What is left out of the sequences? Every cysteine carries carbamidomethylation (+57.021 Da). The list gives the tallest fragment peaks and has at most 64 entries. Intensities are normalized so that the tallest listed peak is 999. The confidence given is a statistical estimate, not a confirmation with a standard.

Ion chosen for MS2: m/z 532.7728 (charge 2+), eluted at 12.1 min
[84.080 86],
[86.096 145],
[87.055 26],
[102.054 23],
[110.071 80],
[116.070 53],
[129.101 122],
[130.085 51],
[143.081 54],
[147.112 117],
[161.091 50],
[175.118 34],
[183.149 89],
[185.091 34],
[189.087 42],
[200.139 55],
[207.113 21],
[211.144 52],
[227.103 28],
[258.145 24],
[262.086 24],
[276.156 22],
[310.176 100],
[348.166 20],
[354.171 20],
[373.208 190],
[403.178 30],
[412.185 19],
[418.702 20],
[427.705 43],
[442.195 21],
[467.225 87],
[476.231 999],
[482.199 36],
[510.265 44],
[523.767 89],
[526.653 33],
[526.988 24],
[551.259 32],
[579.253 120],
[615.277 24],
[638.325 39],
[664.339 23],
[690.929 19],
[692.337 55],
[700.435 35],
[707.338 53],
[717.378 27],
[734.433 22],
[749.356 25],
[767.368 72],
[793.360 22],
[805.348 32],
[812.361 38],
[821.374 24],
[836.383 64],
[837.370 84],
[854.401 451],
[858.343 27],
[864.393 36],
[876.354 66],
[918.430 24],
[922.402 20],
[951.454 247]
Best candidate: LPSEQHPEK (0.99)
PTMs: none
Molecular formula: C46H73N13O16
Explained intensity: 77%
Backbone bonds with an ion: 8 of 8
Protein: Uncharacterized protein (TGME49_237180, S8ET73)
Position in protein: 154-162
Species: Toxoplasma gondii
Observed mass: 1063.531 Da
Matched peaks: 147.112: y1, 276.156: y2, 373.208: y3, 510.265: y4, 638.325: y5, 767.368: y6, 854.401: y7, 427.705: y7²⁺, 951.454: y8, 476.231: y8²⁺, 211.144: b2, 692.337: b6, 918.430: b8, 129.101: y1-H2O, 130.085: y1-NH3, 258.145: y2-H2O, 749.356: y6-H2O, 836.383: y7-H2O, 837.370: y7-NH3, 418.702: y7-H2O²⁺, 467.225: y8-H2O²⁺, 183.149: a2, 664.339: a6, 523.767: precursor-H2O²⁺, 185.091: int. PS, 227.103: int. PE, 442.195: int. PSEQ, 482.199: int. SEQH, 579.253: int. PSEQH, 84.080: imm(K-NH3), 86.096: imm(L/I), 102.054: imm(E), 110.071: imm(H)

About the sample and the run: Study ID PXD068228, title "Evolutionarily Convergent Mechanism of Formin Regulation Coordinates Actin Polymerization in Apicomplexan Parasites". The sample material stems from Toxoplasma gondii ME49. Protein cleavage by trypsin. Spectra were acquired on Orbitrap Eclipse.